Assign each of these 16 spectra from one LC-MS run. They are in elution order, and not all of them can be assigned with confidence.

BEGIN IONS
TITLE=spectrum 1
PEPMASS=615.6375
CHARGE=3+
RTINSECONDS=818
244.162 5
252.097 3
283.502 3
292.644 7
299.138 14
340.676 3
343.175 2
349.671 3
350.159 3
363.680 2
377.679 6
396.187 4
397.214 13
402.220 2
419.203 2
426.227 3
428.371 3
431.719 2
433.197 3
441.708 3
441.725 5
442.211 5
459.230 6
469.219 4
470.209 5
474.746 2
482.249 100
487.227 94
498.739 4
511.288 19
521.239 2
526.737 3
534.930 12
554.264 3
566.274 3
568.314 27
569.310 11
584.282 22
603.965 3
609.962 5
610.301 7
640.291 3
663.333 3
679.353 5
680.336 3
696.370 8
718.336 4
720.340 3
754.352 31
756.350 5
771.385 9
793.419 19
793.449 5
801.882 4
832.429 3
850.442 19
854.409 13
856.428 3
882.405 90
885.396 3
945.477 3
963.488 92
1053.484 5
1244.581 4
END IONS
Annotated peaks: y10++ (482.249); b5 (487.227); y10 (963.488); b9 (882.405); b8 (754.352); y6 (568.314); b6 (584.282); y8 (793.419); y9 (850.442); y5 (511.288); internal P[Oxidation]GQ (299.138); a9 (854.409); y8++ (397.214); y7 (696.370); b6++ (292.644); precursor-NH3+++ isotope (610.301); b8++ (377.679); a5 (459.230); y2 (244.162); precursor-NH3+++ (609.962); y7-NH3 (679.353); b5-NH3 (470.209); internal PP[Oxidation]GQ (396.187); y13-NH3 (1244.581); b5-H2O (469.219); b9++ (441.708); b6-H2O (566.274); b9-NH3++ (433.197); b11++ (526.737); b3 (343.175)
Peptide call: RGESGPP[Oxidation]GQP[Oxidation]GPQGPP[Oxidation]GPK
Certainty: favoured

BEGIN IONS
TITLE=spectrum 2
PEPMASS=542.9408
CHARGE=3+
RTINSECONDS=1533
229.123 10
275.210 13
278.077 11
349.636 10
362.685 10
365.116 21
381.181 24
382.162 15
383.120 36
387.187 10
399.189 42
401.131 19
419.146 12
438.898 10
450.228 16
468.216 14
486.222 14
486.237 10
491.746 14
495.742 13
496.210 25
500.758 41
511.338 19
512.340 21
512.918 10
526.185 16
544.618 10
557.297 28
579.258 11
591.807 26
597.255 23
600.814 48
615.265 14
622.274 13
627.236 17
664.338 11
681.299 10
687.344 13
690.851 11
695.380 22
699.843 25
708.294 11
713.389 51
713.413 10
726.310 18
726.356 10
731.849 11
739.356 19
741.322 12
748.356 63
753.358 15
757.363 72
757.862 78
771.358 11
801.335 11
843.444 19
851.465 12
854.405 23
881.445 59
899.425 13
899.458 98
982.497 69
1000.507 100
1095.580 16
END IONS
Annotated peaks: y9 (1000.507); y8 (899.458); y14++ isotope (757.862); y14++ (757.363); y9-H2O (982.497); y14-H2O++ (748.356); y8-H2O (881.445); y6 (713.389); y11++ (600.814); internal ES[Dehydrated]SL (399.189); y9++ (500.758); y10++ (557.297); y11-H2O++ (591.807); b5-H2O (496.210); y13++ (699.843); y6-H2O (695.380); internal DES[Dehydrated]S (401.131); y4 (511.338); y8++ (450.228); y10-H2O (1095.580); y9-H2O++ (491.746); y2 (275.210); y13-H2O++ (690.851); b14-H2O++ (731.849); b2 (229.123)
Peptide call: IDES[Dehydrated]SLTGESDHVKK
Certainty: outside chance
Lower-ranked matches: IDE[Dehydrated]SSLTGESDHVKK (outside chance); IDESS[Dehydrated]LTGESDHVKK (outside chance)

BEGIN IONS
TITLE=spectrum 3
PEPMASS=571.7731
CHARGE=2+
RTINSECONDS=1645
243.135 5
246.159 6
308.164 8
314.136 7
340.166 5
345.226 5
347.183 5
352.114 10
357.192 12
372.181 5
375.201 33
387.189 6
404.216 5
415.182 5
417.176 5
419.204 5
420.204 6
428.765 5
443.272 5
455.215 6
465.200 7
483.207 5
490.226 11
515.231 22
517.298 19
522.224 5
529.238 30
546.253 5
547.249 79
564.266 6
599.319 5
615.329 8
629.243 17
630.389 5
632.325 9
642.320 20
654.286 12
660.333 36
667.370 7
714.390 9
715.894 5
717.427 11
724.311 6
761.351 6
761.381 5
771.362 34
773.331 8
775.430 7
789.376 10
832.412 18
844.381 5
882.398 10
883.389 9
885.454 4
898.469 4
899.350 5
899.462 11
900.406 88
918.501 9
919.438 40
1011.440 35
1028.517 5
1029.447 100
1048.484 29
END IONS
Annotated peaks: y9 (1029.447); y8 (900.406); y5 (547.249); y6 (660.333); y9-H2O (1011.440); y7 (771.362); y3 (375.201); y5-H2O (529.238); y9++ (515.231); y6-H2O (642.320); y3-H2O (357.192); y4 (490.226); y8-H2O (882.398); y8-NH3 (883.389); b4-H2O (465.200); a4 (455.215); y2 (246.159); b3 (372.181); internal LGDE (415.182); b4 (483.207); b2 (243.135)
Peptide call: IEEE[Dehydrated]LGDEAR
Certainty: favoured
Lower-ranked matches: IEE[Dehydrated]ELGDEAR (outside chance)

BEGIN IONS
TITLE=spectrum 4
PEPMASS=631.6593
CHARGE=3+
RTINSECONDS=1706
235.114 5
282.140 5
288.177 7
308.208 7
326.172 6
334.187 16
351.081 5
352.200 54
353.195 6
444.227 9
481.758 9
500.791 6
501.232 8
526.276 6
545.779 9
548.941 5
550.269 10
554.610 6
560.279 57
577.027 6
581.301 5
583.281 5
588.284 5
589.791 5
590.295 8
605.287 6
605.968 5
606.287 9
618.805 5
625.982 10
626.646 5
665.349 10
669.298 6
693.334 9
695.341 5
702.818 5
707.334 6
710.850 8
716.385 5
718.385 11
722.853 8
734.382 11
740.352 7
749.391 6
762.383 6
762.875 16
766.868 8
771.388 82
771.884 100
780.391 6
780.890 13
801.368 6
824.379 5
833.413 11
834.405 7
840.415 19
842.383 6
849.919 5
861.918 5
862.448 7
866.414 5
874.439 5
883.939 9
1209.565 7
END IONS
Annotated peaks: b14-H2O++ (771.884); y13++ (771.388); y14+++ (560.279); b3 (352.200); y13-NH3++ (762.875); b3-H2O (334.187); b14++ (780.890); b7 (734.382); y6 (833.413); y5 (718.385); y11++ (665.349); precursor-NH3+++ (625.982); y3-NH3 (444.227); y12++ (722.853); internal DKEQ (501.232); y4 (590.295); y13-H2O++ (762.383); internal PDL (326.172); b11++ (588.284); b7-H2O (716.385)
Peptide call: TLHPDLGT[Dehydrated]DKDKEQWK
Certainty: outside chance
Lower-ranked matches: TLHPDLGTD[Dehydrated]KDKEQWK (outside chance)

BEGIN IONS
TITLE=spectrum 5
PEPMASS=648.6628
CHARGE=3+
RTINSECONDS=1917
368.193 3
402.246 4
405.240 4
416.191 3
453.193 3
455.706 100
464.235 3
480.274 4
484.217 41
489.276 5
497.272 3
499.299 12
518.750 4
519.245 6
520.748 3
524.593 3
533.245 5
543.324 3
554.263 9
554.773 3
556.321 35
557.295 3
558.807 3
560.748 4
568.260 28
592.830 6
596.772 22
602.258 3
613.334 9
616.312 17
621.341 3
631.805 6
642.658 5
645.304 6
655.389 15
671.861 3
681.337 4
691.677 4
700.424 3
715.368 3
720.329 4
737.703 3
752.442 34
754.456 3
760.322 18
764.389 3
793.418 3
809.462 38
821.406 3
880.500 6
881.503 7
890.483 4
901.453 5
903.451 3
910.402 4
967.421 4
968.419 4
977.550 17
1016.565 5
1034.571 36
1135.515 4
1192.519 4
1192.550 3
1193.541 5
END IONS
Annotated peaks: -
Peptide call: no reliable match

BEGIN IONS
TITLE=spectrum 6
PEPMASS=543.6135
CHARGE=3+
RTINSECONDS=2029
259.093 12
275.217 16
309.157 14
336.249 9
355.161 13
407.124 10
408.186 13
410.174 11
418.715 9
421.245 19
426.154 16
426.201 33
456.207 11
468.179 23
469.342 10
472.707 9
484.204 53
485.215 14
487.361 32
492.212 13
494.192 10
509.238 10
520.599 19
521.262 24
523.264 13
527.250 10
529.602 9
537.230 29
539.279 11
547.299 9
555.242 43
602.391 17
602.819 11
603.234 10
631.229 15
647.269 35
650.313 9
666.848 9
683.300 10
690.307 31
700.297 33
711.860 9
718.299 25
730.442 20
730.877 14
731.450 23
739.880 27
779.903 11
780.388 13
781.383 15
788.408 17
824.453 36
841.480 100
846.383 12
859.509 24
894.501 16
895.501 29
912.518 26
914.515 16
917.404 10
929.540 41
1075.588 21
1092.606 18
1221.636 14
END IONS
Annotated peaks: -
Peptide call: not identified

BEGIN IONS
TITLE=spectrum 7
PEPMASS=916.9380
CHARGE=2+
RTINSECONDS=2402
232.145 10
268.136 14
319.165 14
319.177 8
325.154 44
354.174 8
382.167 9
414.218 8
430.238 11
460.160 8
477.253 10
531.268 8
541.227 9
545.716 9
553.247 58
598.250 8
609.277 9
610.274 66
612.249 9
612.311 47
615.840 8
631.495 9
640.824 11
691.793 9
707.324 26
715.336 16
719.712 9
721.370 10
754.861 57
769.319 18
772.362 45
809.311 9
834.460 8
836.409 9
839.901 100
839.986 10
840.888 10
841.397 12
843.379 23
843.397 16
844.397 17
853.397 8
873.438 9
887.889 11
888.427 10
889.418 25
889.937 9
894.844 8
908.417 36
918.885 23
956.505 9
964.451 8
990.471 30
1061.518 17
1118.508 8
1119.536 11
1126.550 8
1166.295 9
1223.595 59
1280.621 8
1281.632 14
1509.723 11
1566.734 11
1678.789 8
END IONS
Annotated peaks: y18++ (839.901); b7 (610.274); y13 (1223.595); b6 (553.247); y16++ (754.861); y13++ (612.311); y8 (772.362); b4 (325.154); precursor-NH3++ (908.417); b11 (990.471); b8 (707.324); y9 isotope (844.397); b12 (1061.518); y9 (843.397); y7 (715.336); y14++ (640.824); y19++ (888.427); y2 (232.145); internal PP[Oxidation]GESG (541.227); y12 (1126.550); y14 (1280.621); y18 (1678.789); y3 (319.177); b13 (1118.508)
Peptide call: GPP[Oxidation]GPMGPP[Oxidation]GLAGPP[Oxidation]GESGR
Certainty: favoured

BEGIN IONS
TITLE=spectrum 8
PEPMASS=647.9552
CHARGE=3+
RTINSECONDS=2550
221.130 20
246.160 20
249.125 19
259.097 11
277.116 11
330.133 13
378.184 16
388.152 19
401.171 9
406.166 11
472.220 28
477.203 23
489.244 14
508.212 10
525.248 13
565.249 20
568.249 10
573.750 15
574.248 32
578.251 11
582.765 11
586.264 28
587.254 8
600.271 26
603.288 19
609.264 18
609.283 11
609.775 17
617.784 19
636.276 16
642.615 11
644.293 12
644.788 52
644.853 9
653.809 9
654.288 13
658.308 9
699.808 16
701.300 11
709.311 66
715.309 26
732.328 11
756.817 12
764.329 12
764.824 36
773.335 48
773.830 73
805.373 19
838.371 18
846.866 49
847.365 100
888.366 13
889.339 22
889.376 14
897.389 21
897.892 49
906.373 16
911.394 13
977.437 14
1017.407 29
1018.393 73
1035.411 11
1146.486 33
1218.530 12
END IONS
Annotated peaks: -
Peptide call: unknown

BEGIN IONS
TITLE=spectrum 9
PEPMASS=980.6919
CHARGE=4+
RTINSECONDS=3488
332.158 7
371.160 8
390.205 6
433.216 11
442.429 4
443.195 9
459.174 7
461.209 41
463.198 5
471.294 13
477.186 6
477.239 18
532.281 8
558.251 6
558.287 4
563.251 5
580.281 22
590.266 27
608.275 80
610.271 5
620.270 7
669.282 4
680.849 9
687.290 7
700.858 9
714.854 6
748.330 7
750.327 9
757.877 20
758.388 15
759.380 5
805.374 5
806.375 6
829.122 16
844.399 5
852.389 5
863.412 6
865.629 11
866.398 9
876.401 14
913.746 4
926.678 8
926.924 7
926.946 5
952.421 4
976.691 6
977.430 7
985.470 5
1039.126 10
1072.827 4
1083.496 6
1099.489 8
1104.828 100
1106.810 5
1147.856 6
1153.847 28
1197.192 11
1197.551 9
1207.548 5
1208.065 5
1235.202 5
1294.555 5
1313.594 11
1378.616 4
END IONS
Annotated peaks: y31+++ (1104.828); b5 (608.275); b4 (461.209); y32+++ (1153.847); b5-H2O (590.266); a5 (580.281); b26++ (1313.594); b4-H2O (443.195); y4 (620.270); y5 (748.330); b3 (332.158); b8 (863.412); internal LEF (390.205); b7 (806.375); y14++ (852.389); y22+++ (805.374); y22++ (1207.548); b12 (1294.555); y26+++ (952.421)
Peptide call: MSLEFPTGDSTQPN[Deamidated]GGLSHTGTPKPSGVQM[Oxidation]DQPC[Propionamide]C[Propionamide]R
Certainty: favoured
Lower-ranked matches: MSLEFPTGDSTQPN[Deamidated]GGLSHTGTP[Oxidation]KPSGVQMDQPC[Propionamide]C[Propionamide]R (outside chance); MSLEFPTGDSTQPN[Deamidated]GGLSHTGTPKP[Oxidation]SGVQMDQPC[Propionamide]C[Propionamide]R (outside chance)

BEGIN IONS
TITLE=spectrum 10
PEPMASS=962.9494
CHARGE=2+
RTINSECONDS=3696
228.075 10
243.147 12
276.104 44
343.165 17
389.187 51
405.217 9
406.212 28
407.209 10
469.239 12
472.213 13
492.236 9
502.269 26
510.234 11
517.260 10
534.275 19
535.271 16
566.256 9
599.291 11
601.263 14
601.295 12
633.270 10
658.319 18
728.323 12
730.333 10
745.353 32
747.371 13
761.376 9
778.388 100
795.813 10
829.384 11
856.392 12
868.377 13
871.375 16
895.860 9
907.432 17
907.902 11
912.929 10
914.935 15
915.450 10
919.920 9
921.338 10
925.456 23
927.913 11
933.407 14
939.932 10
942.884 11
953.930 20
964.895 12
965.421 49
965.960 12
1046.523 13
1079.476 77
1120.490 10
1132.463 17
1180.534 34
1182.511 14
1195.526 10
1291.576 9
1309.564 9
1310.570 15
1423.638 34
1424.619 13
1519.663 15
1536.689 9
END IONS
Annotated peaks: -
Peptide call: no reliable match

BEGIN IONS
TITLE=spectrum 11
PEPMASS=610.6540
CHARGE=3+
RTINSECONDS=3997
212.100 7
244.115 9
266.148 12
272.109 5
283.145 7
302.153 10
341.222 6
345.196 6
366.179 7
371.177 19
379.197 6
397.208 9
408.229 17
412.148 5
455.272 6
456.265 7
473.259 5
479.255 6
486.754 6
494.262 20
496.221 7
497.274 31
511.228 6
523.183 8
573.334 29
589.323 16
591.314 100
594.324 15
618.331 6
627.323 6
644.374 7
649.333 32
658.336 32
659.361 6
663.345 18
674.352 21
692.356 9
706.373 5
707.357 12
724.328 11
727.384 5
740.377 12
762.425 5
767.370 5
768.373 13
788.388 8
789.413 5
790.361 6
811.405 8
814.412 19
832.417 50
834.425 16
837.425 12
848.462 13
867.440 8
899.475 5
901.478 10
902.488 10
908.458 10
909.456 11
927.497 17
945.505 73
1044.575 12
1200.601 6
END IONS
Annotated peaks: y5 (591.314); y9 (945.505); y8 (832.417); y12++ (658.336); y12-H2O++ (649.333); b6-H2O (497.274); y6 (674.352); y4 (494.262); y8-H2O (814.412); internal PC[Propionamide]V (371.177); y9-H2O (927.497); b7-H2O (594.324); b8-H2O (768.373); y10 (1044.575); y3 (397.208); b9-H2O (867.440); b3-H2O (212.100); b4-H2O (283.145); y11-H2O (1200.601); y3-H2O (379.197); y13-NH3++ (706.373); internal PC[Propionamide] (272.109); y9++ (473.259)
Peptide call: GATATLPC[Propionamide]VLGTT[Dehydrated]PPSYK
Certainty: uncertain
Lower-ranked matches: GATATLPC[Propionamide]VLGT[Dehydrated]TPPSYK (uncertain)

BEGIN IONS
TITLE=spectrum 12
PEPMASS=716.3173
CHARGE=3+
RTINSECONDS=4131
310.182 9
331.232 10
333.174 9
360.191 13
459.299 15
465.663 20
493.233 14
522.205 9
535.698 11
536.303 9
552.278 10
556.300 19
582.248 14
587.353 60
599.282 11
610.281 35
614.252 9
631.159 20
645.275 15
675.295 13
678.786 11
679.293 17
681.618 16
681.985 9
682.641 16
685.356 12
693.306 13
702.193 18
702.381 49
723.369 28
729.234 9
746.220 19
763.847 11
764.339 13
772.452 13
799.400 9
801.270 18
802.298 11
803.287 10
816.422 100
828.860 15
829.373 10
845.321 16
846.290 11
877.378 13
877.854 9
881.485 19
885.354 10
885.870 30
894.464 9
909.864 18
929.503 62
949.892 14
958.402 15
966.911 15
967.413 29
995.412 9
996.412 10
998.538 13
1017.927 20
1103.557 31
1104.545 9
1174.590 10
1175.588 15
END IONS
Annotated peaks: y8 (816.422); y9 (929.503); y6 (587.353); y7 (702.381); y10 (1103.557); y17++ isotope (967.413); b6 (746.220); y17++ (966.911); y17-NH3++ (958.402); y4 (459.299); b4 (493.233); b3-H2O (360.191); y7-NH3 (685.356); y16++ (885.354); y10++ (552.278); y11 (1174.590); y3 (331.232); y8-NH3 (799.400)
Peptide call: LTYDEAVQAC[Propionamide]LNDGAQIAK with an iron(III) ion in place of three protons (+52.911 Da); the site is not settled
Certainty: probable

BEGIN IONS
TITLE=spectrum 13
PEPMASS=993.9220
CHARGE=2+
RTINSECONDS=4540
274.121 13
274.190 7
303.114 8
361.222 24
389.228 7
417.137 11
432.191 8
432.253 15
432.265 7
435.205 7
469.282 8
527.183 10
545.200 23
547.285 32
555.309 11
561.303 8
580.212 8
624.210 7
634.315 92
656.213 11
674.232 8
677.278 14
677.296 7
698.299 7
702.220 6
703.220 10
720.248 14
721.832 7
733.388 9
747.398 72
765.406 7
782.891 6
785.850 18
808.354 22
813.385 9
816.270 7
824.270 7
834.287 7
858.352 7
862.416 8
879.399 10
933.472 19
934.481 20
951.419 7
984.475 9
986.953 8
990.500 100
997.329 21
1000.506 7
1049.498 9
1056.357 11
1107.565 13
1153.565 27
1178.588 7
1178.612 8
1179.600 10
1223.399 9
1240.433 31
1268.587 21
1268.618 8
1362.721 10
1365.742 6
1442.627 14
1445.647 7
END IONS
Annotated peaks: y9 (990.500); y6 (634.315); y7 (747.398); y5 (547.285); b10 (1240.433); y10 (1153.565); y3 (361.222); b5 (545.200); b8 (997.329); y11 (1268.587); y8 isotope (934.481); y8 (933.472); y13++ (785.850); y4 (432.253); y12 (1442.627); a3 (274.121); b4 (417.137); b5-H2O (527.183); b10-NH3 (1223.399); internal QC[Propionamide] (303.114); y2 (274.190); b7-H2O (816.270); b7 (834.287); y12++ (721.832); b6-NH3 (702.220)
Peptide call: N[Ammonia-loss]GFDQC[Propionamide]DYGWLSDASVR
Certainty: favoured

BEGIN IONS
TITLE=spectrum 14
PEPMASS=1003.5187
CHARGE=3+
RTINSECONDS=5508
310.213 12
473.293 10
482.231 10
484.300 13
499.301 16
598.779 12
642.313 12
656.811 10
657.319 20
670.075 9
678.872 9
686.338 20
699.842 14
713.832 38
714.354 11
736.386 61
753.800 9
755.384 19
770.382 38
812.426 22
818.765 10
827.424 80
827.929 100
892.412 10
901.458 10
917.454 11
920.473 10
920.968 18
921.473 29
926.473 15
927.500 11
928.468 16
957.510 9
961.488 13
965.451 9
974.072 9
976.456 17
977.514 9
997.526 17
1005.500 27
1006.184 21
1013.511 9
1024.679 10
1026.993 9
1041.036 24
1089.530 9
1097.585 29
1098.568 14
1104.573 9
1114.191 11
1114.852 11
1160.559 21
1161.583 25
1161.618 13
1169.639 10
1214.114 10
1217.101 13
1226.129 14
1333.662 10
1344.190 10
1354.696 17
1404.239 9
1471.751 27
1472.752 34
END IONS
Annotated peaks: y15++ isotope (827.929); y15++ (827.424); y14-NH3++ (770.382); y16++ 2nd isotope (921.473); y19++ (1097.585); y18++ (1041.036); y7 (812.426); b6 (686.338); y16++ isotope (920.968); precursor-NH3+++ (997.526); b11 (1354.696); y4 (499.301); b19++ (1098.568); y20++ (1161.618); y21-NH3++ (1217.101); internal PSDVDK (642.313); y23++ (1333.662); y16++ (920.473)
Peptide call: VELSEQQLQLWPSDVDKLSPTDNLPR at M+1
Certainty: favoured
Lower-ranked matches: VELSEQQ[Deamidated]LQLWPSDVDKLSPTDNLPR (outside chance)

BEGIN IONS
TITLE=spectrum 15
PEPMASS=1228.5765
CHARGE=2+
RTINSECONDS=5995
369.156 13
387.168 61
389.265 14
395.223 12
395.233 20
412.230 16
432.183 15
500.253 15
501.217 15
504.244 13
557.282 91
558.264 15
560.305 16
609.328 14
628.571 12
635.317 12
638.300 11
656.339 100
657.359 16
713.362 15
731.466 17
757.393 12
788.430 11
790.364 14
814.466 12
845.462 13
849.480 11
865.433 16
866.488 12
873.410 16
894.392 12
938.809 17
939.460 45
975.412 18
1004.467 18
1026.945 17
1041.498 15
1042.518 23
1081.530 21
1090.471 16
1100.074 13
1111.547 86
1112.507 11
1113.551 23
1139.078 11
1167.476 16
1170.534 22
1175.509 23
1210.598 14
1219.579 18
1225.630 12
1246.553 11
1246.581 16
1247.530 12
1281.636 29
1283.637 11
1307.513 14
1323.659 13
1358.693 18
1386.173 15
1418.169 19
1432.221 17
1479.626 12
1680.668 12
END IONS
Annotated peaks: b6 (656.339); b5 (557.282); y10 (1111.547); b3 (387.168); y8 (939.460); y12 (1281.636); b11 (1175.509); precursor-H2O++ (1219.579); b4 (500.253); y5 (609.328); y11 (1210.598); b3-H2O (369.156); b7 (757.393); b12 (1246.553)
Peptide call: [Delta:H(2)C(2)]-VSC[Propionamide]LGVTDDGMAVATGSWDSFLK
Certainty: uncertain

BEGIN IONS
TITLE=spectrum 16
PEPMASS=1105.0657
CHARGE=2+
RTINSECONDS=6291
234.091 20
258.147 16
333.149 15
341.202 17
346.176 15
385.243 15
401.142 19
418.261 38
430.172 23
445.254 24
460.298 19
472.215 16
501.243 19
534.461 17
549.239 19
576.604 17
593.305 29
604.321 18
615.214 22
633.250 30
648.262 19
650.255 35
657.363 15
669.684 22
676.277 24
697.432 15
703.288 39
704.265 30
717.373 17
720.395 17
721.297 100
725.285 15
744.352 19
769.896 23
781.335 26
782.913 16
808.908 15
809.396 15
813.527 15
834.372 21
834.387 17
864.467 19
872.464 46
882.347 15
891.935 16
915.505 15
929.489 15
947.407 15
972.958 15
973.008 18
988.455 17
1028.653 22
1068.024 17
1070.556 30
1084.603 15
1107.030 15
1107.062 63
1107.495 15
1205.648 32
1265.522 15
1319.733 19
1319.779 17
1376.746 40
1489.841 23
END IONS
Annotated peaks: b6 (721.297); b6-H2O (703.288); b5 (650.255); y11 (1205.648); b6-NH3 (704.265); b7 (834.372); y16-H2O++ (864.467); y6 (720.395)
Peptide call: [Formyl]-GYTNWAIGLSVADLIESMLK
Certainty: outside chance

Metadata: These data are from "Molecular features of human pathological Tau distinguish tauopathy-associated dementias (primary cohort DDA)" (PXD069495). The material is from Homo sapiens. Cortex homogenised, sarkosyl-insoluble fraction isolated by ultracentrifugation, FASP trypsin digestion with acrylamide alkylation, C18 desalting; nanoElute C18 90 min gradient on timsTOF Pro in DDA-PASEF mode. The sample: material: cerebral cortex; clinical group: Alzheimer disease; extract: sarkosyl-insoluble fraction. Peptides were generated by digestion with trypsin. For these measurements the instrument was timsTOF Pro.